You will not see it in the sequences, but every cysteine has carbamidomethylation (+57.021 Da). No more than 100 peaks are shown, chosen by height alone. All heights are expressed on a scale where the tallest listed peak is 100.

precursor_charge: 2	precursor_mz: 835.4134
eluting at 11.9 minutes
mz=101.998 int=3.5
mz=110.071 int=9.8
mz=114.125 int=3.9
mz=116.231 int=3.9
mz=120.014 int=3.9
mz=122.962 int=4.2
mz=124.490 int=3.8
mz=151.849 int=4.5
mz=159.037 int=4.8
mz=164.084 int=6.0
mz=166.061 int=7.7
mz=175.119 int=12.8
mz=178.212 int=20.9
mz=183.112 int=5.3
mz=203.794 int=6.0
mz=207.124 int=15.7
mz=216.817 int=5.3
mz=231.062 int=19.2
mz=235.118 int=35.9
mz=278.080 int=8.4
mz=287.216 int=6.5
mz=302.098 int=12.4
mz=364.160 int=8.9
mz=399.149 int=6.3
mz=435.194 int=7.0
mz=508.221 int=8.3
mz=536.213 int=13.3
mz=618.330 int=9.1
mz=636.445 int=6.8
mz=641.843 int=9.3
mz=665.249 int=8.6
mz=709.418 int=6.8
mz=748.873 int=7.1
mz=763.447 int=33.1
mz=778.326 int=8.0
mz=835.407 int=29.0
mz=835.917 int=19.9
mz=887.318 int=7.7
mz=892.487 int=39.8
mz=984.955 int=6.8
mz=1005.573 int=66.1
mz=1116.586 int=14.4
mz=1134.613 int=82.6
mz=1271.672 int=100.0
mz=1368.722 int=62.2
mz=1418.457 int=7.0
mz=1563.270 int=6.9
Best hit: DDAPHELESQFILR (high)
Chemical formula: C73H112N20O25
Monoisotopic mass: 1668.8107 Da
Precursor error: +0.9 ppm
Observed mass: 1668.812 Da
What each peak is: {"1271.672": "y(10)", "1134.613": "y(9)", "1005.573": "y(8)", "1368.722": "y(11)", "892.487": "y(7)", "235.118": "int(PH)", "763.447": "y(6)", "835.407": "p(2+)", "231.062": "b(2)", "207.124": "int(PH-28)", "1116.586": "y(9)-18", "536.213": "b(5)", "175.119": "y(1)", "302.098": "b(3)", "110.071": "Imm-H", "364.160": "int(PHE)", "665.249": "b(6)", "778.326": "b(7)", "435.194": "int(APHE)", "399.149": "b(4)"}

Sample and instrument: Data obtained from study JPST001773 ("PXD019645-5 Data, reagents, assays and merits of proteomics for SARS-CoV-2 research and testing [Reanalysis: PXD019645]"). Proteolytic enzyme: trypsin. The peptides were measured on Orbitrap Fusion Lumos.